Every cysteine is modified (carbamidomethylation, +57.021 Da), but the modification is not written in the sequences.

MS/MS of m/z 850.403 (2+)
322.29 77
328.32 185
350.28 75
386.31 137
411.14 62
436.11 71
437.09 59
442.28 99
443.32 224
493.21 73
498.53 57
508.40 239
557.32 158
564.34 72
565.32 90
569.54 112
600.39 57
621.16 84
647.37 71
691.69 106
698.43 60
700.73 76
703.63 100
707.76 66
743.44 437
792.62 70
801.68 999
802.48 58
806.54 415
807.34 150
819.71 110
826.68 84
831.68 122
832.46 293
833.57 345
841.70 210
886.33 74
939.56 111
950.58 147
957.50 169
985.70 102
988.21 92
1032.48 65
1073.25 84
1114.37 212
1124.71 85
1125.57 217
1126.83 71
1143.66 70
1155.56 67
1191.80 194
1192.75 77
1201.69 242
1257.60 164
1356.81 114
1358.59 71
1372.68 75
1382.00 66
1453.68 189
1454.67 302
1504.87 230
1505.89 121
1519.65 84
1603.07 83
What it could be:
  ALDQASEEIWNDFR[Label:13C(6)]	high, 99%
Formula: C68[13C]6H108N20O26
Explained intensity: 28%
Bonds covered: 7 of 13
Protein match: Methionine aminopeptidase 2 (Metap2, O08663)
Organism: Mus musculus
Observed mass: 1698.791 Da
Labelled peaks:
322.29 77 n/a
328.32 185 y2
350.28 75 n/a
386.31 137 n/a
411.14 62 b4-17
436.11 71 n/a
437.09 59 n/a
442.28 99 n/a
443.32 224 y3
493.21 73 y7(2+)
498.53 57 n/a
508.40 239 n/a
557.32 158 y4
564.34 72 n/a
565.32 90 n/a
569.54 112 n/a
600.39 57 n/a
621.16 84 n/a
647.37 71 n/a
691.69 106 n/a
698.43 60 b7-17
700.73 76 n/a
703.63 100 n/a
707.76 66 n/a
743.44 437 y5
792.62 70 n/a
801.68 999 n/a
802.48 58 n/a
806.54 415 n/a
807.34 150 n/a
819.71 110 n/a
826.68 84 n/a
831.68 122 n/a
832.46 293 n/a
833.57 345 n/a
841.70 210 precursor-18(2+)
886.33 74 n/a
939.56 111 b9-18
950.58 147 n/a
957.50 169 b9
985.70 102 y7
988.21 92 n/a
1032.48 65 n/a
1073.25 84 n/a
1114.37 212 n/a
1124.71 85 n/a
1125.57 217 b10-18
1126.83 71 n/a
1143.66 70 b10
1155.56 67 n/a
1191.80 194 n/a
1192.75 77 n/a
1201.69 242 y9
1257.60 164 b11
1356.81 114 n/a
1358.59 71 n/a
1372.68 75 b12
1382.00 66 n/a
1453.68 189 n/a
1454.67 302 n/a
1504.87 230 n/a
1505.89 121 n/a
1519.65 84 b13
1603.07 83 n/a

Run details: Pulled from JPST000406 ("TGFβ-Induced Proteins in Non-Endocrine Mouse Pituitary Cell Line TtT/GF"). Organism: Mus musculus. Conditions of this sample: strain: TtT/GF; material: cultured cells; silac mix: vehicle (light) and TGFβ (heavy); fraction: fraction 1. The digest was prepared with trypsin. Spectra were acquired on LTQ Orbitrap. MS2 resolution: low (0.5 m/z tolerance).